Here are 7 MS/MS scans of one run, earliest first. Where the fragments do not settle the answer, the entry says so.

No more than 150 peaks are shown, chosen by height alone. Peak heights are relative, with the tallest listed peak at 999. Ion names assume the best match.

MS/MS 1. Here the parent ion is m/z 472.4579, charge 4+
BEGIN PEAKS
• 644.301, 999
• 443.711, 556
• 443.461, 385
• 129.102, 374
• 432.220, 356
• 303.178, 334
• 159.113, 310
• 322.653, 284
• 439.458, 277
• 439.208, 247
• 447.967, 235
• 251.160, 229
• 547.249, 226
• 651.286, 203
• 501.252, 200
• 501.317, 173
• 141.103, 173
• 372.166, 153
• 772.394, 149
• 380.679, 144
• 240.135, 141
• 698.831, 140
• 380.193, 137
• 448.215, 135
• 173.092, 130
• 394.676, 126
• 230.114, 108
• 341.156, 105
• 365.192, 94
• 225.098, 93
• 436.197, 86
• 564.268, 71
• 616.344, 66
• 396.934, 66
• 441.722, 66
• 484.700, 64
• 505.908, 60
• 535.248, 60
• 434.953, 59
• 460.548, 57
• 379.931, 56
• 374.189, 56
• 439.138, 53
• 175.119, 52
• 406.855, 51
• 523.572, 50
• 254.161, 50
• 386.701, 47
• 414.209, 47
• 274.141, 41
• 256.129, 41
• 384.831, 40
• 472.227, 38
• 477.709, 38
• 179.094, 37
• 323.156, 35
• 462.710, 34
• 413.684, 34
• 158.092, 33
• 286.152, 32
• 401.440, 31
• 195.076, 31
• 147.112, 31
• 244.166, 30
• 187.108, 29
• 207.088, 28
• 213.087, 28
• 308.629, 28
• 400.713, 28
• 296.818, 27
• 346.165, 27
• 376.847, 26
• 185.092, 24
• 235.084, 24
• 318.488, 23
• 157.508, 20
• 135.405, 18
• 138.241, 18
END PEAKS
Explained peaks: [(175.12, "y1 +R"), (303.18, "y2 +Q"), (432.22, "y3 +E"), (547.25, "y4 +D"), (644.30, "y5 +P"), (322.65, "y5^2"), (772.39, "y6 +K"), (386.70, "y6^2"), (501.25, "y8^2 +TQ"), (380.19, "y9^3 +H"), (698.83, "y12^2 +GSN"), (187.11, "b2 +SV"), (158.09, "y1-NH3"), (286.15, "y2-NH3"), (414.21, "y3-H2O"), (441.72, "y7-H2O^2"), (256.13, "b3-H3PO4"), (651.29, "b7-H3PO4"), (394.68, "b8-H3PO4^2"), (159.11, "a2"), (447.97, "prec-H3PO4^4"), (185.09, "int PD-CO"), (213.09, "int PD"), (230.11, "int TQ"), (323.16, "y5^2 13C"), (448.22, "prec-H3PO4^4 13C")]
Top candidate: SVS[Phospho]HGSNHTQKPDEQR
Match confidence: 60%
Next best: S[Phospho]VSHGSNHTQKPDEQR - 30%; SVSHGS[Phospho]NHTQKPDEQR - 10%
Precursor neutral mass: 1885.802 Da

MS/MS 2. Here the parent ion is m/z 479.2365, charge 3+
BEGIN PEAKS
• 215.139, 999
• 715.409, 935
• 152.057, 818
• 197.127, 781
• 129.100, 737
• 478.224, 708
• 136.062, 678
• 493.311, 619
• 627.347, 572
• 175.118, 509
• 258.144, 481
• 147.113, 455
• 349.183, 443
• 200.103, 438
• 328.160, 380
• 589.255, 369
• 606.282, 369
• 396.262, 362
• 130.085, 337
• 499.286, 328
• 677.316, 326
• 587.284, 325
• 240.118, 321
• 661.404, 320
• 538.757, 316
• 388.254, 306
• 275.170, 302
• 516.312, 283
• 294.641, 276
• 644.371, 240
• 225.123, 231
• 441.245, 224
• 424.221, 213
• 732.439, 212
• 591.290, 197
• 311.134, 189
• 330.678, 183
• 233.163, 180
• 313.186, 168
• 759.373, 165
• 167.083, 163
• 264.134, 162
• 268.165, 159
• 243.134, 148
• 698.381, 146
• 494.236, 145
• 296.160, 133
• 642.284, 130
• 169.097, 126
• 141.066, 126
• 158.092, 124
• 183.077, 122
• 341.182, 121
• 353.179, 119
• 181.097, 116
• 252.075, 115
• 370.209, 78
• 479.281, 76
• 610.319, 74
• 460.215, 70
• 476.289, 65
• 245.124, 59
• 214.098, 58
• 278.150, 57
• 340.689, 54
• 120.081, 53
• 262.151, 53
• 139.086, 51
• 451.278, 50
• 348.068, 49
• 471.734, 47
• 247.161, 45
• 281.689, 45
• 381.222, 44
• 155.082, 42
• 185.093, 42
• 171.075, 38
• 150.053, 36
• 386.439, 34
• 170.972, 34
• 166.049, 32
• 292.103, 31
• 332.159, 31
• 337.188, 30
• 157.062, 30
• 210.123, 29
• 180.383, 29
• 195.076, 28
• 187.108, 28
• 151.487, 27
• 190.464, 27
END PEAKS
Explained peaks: [(175.12, "y1 +R"), (262.15, "y2 +S"), (349.18, "y3 +S"), (606.28, "y5 +QE"), (677.32, "y6 +A"), (471.73, "y9^2 +PPA"), (494.24, "b4"), (591.29, "b5 +P"), (759.37, "b7 +PA"), (158.09, "y1-NH3"), (245.12, "y2-NH3"), (332.16, "y3-NH3"), (460.22, "y4-H2O"), (589.26, "y5-NH3"), (294.64, "y5-H2O^2"), (396.26, "b4-H3PO4"), (493.31, "b5-H3PO4"), (247.16, "b5-H3PO4^2"), (661.40, "b7-H3PO4"), (732.44, "b8-H3PO4"), (337.19, "int PPAA")]
Top candidate: KLAT[Phospho]PPAAQESSR
Match confidence: 99%
Modified residues: phosphorylation on T4
Elemental formula: C57H99N18O23P
Cleavages seen: 7 of 12
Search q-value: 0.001
Precursor neutral mass: 1434.688 Da
Residues whose order the peaks leave open: K1-T4, P6-A7, Q9-E10

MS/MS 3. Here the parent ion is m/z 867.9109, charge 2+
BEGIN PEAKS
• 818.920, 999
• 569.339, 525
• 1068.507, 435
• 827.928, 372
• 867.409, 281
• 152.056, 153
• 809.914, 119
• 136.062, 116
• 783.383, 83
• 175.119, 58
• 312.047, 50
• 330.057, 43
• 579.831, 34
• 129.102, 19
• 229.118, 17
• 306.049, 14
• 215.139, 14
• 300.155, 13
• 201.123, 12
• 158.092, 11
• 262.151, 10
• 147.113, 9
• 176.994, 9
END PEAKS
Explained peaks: [(175.12, "y1 +R"), (262.15, "y2 +S"), (569.34, "y5 +PPL"), (229.12, "b2 +VE"), (300.16, "b3 +A"), (158.09, "y1-NH3"), (1068.51, "b12-H3PO4"), (201.12, "a2"), (818.92, "prec-H3PO4^2")]
Top candidate: VEAEAGGSGART[Phospho]PPLSR
Match confidence: 80%
Next best: VEAEAGGS[Phospho]GARTPPLSR - 5%
Precursor neutral mass: 1733.807 Da

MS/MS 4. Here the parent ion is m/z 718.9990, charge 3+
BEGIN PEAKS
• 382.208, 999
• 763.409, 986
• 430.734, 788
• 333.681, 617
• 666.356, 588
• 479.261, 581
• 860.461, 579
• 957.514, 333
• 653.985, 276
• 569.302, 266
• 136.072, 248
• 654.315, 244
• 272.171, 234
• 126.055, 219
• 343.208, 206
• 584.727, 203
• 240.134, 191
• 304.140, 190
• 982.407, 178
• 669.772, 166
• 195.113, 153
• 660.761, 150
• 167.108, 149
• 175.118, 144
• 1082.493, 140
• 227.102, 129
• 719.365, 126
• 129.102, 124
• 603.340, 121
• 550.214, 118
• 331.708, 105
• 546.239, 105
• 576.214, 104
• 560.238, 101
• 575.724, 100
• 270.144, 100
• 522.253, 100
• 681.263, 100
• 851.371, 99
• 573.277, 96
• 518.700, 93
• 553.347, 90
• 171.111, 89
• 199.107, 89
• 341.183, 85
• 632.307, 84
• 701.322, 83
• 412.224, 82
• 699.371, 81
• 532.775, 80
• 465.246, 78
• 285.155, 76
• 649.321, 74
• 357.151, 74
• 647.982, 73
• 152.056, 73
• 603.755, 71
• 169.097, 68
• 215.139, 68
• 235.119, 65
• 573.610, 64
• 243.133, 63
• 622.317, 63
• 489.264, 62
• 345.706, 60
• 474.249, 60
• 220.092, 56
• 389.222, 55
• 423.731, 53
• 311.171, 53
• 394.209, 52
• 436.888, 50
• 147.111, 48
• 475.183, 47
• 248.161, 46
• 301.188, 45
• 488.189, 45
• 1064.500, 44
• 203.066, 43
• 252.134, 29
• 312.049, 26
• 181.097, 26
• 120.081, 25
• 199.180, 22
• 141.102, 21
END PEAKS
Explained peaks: [(175.12, "y1 +R"), (343.21, "y3 +PA"), (569.30, "y5 +PE"), (285.16, "y5^2"), (666.36, "y6 +P"), (333.68, "y6^2"), (763.41, "y7 +P"), (382.21, "y7^2"), (860.46, "y8 +P"), (430.73, "y8^2"), (957.51, "y9 +P"), (479.26, "y9^2"), (141.10, "int PA-CO"), (169.10, "int PA"), (195.11, "int PP"), (199.11, "int EP-CO"), (215.14, "int TL"), (227.10, "int EP")]
Top candidate: YSTLHTQS[Phospho]AEPPPPPEPAR
Match confidence: 45%
Next best: YS[Phospho]TLHTQSAEPPPPPEPAR - 20%; YSTLHT[Phospho]QSAEPPPPPEPAR - 10%; YST[Phospho]LHTQSAEPPPPPEPAR - 10%
Precursor neutral mass: 2153.975 Da

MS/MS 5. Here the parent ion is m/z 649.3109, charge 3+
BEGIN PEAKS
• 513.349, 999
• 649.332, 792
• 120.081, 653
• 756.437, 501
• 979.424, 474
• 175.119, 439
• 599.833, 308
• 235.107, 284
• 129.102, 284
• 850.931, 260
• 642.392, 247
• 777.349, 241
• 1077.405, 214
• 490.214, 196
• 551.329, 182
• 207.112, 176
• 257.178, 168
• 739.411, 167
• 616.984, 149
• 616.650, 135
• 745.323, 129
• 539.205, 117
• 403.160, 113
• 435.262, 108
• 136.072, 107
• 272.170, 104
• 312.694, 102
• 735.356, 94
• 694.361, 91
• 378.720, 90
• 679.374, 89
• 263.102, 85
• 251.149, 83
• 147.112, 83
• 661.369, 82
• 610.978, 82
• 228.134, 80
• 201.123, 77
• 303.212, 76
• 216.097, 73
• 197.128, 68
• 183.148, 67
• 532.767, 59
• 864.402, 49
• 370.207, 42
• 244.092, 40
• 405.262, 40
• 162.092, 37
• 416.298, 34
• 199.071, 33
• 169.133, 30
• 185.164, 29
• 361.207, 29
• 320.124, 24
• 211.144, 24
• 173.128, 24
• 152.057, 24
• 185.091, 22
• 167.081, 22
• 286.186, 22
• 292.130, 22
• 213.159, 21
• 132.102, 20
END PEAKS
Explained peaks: [(175.12, "y1 +R"), (303.21, "y2 +K"), (416.30, "y3 +I"), (513.35, "y4 +P"), (257.18, "y4^2"), (642.39, "y5 +E"), (756.44, "y6 +N"), (378.72, "y6^2"), (435.26, "y7^2 +L"), (235.11, "b2 +FS"), (1077.41, "b8"), (539.21, "b8^2"), (286.19, "y2-NH3"), (312.69, "y5-H2O^2"), (739.41, "y6-NH3"), (370.21, "y6-NH3^2"), (850.93, "y14-H3PO4^2"), (735.36, "b6-H3PO4"), (864.40, "b7-H3PO4"), (979.42, "b8-H3PO4"), (490.21, "b8-H3PO4^2"), (207.11, "a2"), (616.65, "prec-H3PO4^3"), (183.15, "int PI-CO"), (211.14, "int PI"), (216.10, "int NE-CO"), (228.13, "int LN"), (244.09, "int NE"), (120.08, "imm F"), (616.98, "prec-H3PO4^3 13C")]
Top candidate: FSFRS[Phospho]QEDLNEPIKR
Match confidence: 90%
Next best: FS[Phospho]FRSQEDLNEPIKR - 5%
Modified residues: phosphorylation on S5
Elemental formula: C82H129N24O29P
Cleavages seen: 8 of 14
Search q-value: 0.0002
Precursor neutral mass: 1944.911 Da
Residues whose order the peaks leave open: F1-S2, F3-D8

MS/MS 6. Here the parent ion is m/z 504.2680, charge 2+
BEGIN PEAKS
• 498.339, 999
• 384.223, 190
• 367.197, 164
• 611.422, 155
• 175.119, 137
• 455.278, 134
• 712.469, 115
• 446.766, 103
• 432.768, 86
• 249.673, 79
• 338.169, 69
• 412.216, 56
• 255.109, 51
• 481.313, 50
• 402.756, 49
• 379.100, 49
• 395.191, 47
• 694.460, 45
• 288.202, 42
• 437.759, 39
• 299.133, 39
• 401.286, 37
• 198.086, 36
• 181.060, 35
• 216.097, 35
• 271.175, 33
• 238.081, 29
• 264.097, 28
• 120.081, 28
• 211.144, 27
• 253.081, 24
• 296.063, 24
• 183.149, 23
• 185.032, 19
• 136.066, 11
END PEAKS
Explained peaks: [(175.12, "y1 +R"), (288.20, "y2 +I"), (401.29, "y3 +I"), (498.34, "y4 +P"), (249.67, "y4^2"), (611.42, "y5 +L"), (712.47, "y6 +T"), (296.06, "b2 +S[Phospho]Q"), (271.18, "y2-NH3"), (481.31, "y4-NH3"), (694.46, "y6-H2O"), (198.09, "b2-H3PO4"), (299.13, "b3-H3PO4"), (379.10, "b3-H2O"), (412.22, "b4-H3PO4"), (455.28, "prec-H3PO4^2"), (183.15, "int LP-CO"), (211.14, "int LP")]
Top candidate: S[Phospho]QTLPIIR
Match confidence: 98%
Modified residues: phosphorylation on S1
Elemental formula: C41H75N12O15P
Cleavages seen: 6 of 7
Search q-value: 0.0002
Precursor neutral mass: 1006.521 Da
Residues whose order the peaks leave open: S1-Q2

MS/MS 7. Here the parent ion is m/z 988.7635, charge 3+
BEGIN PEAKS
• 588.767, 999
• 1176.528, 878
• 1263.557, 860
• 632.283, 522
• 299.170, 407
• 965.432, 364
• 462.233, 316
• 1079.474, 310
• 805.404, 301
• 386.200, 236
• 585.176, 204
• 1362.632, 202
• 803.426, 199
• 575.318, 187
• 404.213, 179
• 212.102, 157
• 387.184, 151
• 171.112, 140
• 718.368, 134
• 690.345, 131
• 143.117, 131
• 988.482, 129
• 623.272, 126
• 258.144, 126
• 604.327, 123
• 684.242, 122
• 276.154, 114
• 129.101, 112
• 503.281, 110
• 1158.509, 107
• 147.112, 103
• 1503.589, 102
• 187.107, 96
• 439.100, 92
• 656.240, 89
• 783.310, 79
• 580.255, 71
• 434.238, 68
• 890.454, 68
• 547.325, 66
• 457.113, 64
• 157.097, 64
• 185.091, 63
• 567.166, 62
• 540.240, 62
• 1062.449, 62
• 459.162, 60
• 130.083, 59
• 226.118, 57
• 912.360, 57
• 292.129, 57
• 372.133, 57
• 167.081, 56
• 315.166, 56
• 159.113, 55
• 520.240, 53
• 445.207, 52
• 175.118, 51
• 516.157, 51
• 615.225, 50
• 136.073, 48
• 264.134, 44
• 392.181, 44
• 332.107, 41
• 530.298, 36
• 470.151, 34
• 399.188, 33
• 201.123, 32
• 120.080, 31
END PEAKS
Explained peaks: [(147.11, "y1 +K"), (276.15, "y2 +E"), (404.21, "y3 +Q"), (503.28, "y4 +V"), (604.33, "y5 +T"), (718.37, "y6 +N"), (805.40, "y7 +S"), (965.43, "y8 +C[Carbamidomethyl]"), (1079.47, "y9 +N"), (540.24, "y9^2"), (1176.53, "y10 +P"), (588.77, "y10^2"), (1263.56, "y11 +S"), (632.28, "y11^2"), (1362.63, "y12 +V"), (171.11, "b2 +GI"), (299.17, "b3 +Q"), (462.23, "b4 +Y"), (575.32, "b5 +I"), (690.35, "b6 +D"), (803.43, "b7 +L"), (890.45, "b8 +S"), (1503.59, "b13"), (129.10, "y1-H2O"), (258.14, "y2-H2O"), (386.20, "y3-H2O"), (387.18, "y3-NH3"), (1062.45, "y9-NH3"), (1158.51, "y10-H2O"), (580.26, "y10-NH3^2"), (623.27, "y11-H2O^2"), (445.21, "b4-NH3"), (143.12, "a2"), (434.24, "a4"), (547.33, "a5"), (157.10, "int SP-CO"), (159.11, "int VS-CO"), (167.08, "int SP-H2O"), (185.09, "int SP"), (187.11, "int VS"), (201.12, "int LS"), (212.10, "int PN"), (264.13, "int QY-CO"), (292.13, "int QY"), (315.17, "int NTV"), (372.13, "int PNC[Carbamidomethyl]"), (392.18, "int YID"), (459.16, "int SPNC[Carbamidomethyl]"), (520.24, "int QYID"), (136.07, "imm Y")]
Top candidate: GIQYIDLSSDS[Phospho]EDVVSPNC[Carbamidomethyl]SNTVQEK
Match confidence: 50%
Next best: GIQYIDLSS[Phospho]DSEDVVSPNC[Carbamidomethyl]SNTVQEK - 40%; GIQYIDLS[Phospho]SDSEDVVSPNC[Carbamidomethyl]SNTVQEK - 5%
Precursor neutral mass: 2963.269 Da

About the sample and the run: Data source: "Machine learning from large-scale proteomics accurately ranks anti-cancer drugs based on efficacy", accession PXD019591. Sample species: Homo sapiens. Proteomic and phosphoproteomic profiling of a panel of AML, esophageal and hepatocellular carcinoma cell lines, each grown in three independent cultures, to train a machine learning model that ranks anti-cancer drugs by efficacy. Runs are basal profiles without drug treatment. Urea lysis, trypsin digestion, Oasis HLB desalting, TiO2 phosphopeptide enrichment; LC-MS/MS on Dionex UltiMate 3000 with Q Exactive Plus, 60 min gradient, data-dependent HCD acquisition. Conditions of this sample: material: cancer cell line. The proteins were cleaved with trypsin. Instrument used: Q Exactive Plus.